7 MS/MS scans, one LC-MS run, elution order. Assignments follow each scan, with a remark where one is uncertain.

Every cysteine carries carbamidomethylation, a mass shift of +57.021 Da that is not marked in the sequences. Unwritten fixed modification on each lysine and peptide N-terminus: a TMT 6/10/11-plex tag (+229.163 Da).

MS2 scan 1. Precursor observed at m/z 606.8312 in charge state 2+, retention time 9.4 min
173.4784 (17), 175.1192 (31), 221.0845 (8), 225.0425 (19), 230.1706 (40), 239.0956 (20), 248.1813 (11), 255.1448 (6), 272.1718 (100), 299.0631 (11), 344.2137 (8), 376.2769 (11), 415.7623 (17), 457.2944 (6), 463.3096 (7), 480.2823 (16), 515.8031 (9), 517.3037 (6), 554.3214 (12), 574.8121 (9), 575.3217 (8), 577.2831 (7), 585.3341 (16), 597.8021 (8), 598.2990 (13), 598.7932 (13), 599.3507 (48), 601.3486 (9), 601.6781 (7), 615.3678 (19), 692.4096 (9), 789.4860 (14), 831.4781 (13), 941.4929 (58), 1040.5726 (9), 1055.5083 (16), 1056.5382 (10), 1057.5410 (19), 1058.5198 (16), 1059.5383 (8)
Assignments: 175.1192 y1, 272.1718 y2, 598.2990 y5, 344.2137 b1, 457.2944 b2, 615.3678 b4, 941.4929 b7, 255.1448 y2-NH3, 230.1706 cleaved tag
Putative peptide: NLGTPNDPR
Match confidence: moderate, 70%
Runners-up: n/a
Observed mass: 1211.648 Da

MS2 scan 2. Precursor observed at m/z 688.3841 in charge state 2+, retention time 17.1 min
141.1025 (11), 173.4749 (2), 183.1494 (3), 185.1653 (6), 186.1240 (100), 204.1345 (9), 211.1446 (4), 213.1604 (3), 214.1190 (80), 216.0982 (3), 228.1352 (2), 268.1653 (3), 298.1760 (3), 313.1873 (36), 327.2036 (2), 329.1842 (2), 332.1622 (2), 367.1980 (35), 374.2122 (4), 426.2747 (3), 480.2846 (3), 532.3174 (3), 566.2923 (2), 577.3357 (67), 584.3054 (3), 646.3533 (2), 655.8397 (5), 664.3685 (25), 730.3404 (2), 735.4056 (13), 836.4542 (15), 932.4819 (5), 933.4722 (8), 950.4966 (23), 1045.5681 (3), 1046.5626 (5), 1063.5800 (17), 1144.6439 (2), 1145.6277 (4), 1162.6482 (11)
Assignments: nothing assigned
Putative peptide: not identified
Observed mass: 1374.754 Da

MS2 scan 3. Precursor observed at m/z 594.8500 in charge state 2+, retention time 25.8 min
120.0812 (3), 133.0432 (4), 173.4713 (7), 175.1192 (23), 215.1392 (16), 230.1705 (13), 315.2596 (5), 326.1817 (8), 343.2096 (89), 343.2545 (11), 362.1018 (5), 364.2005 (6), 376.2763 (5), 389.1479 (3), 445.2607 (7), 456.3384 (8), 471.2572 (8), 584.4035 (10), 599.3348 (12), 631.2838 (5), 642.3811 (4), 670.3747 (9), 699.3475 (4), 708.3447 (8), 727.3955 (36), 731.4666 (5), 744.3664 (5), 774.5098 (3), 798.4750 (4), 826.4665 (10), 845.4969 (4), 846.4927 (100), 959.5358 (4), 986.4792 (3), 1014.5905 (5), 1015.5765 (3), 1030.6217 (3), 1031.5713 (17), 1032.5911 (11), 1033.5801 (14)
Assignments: 175.1192 y1, 343.2096 y3, 343.2545 b1, 456.3384 b2, 584.4035 b3, 731.4666 b4, 846.4927 b5, 1014.5905 b7, 326.1817 y3-NH3, 315.2596 a1, 120.0812 immonium F, 230.1705 cleaved tag
Putative peptide: LLQFDPAR
Match confidence: moderate, 75%
Runners-up: n/a
Observed mass: 1187.685 Da

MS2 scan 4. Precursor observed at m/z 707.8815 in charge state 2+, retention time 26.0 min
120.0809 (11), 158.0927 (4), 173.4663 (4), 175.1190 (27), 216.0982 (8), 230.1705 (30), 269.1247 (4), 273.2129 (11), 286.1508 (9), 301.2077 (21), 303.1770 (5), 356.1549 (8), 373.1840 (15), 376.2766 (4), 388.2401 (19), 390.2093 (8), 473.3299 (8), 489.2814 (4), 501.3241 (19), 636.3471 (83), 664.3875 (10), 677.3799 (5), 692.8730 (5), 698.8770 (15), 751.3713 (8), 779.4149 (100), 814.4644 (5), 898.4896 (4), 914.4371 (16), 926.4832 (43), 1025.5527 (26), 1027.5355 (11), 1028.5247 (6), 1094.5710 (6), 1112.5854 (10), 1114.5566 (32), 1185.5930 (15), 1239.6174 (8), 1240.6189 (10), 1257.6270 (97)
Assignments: nothing assigned
Putative peptide: no reliable match
Observed mass: 1413.748 Da

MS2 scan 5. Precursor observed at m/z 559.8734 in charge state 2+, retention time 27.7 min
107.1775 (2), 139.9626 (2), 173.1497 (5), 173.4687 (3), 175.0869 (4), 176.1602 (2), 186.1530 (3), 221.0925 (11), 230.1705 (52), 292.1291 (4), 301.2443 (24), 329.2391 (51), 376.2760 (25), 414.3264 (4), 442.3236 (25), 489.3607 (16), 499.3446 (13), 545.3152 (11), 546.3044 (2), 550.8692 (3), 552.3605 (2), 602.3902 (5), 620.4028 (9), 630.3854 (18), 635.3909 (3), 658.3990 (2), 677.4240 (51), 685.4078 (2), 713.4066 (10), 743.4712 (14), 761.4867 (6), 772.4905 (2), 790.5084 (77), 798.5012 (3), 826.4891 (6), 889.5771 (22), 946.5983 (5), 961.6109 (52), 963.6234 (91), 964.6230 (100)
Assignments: nothing assigned
Putative peptide: unidentified
Observed mass: 1117.732 Da

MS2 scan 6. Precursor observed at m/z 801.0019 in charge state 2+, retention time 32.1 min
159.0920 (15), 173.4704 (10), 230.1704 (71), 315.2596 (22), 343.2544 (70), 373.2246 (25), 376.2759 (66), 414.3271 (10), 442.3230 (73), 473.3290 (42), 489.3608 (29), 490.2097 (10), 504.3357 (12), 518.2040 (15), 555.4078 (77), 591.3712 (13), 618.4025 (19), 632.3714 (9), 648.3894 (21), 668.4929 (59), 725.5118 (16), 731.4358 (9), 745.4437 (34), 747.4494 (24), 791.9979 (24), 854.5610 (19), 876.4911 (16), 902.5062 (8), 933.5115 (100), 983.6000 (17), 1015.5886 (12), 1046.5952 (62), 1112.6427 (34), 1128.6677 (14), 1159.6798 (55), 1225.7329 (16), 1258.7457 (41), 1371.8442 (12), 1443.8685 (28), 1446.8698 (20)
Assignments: 376.2759 y1, 489.3608 y2, 618.4025 y3, 747.4494 y4, 876.4911 y5, 933.5115 y6, 1046.5952 y7, 1159.6798 y8, 1258.7457 y9, 343.2544 b1, 442.3230 b2, 555.4078 b3, 668.4929 b4, 725.5118 b5, 854.5610 b6, 983.6000 b7, 1112.6427 b8, 1225.7329 b9, 315.2596 a1, 414.3271 a2, 791.9979 p-H2O²⁺, 230.1704 cleaved tag
Putative peptide: LVLLGEEEIK
Match confidence: very high, 99%
Runners-up: n/a
Monoisotopic mass: 1599.9853 Da | Mass error: +2.5 ppm | Matched intensity: 75% | Bond coverage: 9 of 9 | Taxon: Chlamydomonas reinhardtii | Observed mass: 1599.989 Da | Order not shown by the fragments: none

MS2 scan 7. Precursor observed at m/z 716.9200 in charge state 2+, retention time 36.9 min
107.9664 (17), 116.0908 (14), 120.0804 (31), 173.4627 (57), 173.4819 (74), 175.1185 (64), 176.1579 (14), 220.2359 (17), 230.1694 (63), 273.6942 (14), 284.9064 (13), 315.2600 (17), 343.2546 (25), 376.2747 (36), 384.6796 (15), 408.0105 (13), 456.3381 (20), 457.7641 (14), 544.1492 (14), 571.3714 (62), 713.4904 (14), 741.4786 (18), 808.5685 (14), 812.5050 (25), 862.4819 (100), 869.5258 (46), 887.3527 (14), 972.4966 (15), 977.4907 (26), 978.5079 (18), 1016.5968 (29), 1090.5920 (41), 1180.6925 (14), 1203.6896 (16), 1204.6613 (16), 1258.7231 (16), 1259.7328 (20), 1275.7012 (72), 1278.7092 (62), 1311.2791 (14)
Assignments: 175.1185 y1, 862.4819 y8, 977.4907 y9, 1090.5920 y10, 343.2546 b1, 456.3381 b2, 571.3714 b3, 741.4786 b5, 812.5050 b6, 869.5258 b7, 1016.5968 b8, 1258.7231 b10, 315.2600 a1, 120.0804 immonium F, 230.1694 cleaved tag, 1259.7328 b10+i
Putative peptide: LLDGIAGFLER
Match confidence: high, 90%
Runners-up: n/a
Monoisotopic mass: 1431.8289 Da | Mass error: -2.4 ppm | Matched intensity: 51% | Bond coverage: 8 of 10 | Taxon: Chlamydomonas reinhardtii | Observed mass: 1431.825 Da | Order not shown by the fragments: G4-I5, L9-E10

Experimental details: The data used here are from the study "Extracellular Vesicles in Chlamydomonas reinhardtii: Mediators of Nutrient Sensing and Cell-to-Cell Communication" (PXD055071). The sample derives from Chlamydomonas reinhardtii. The sample: material: extracellular vesicles from culture medium. Digestion protease: trypsin. MS/MS on Orbitrap Fusion, fragmentation by HCD.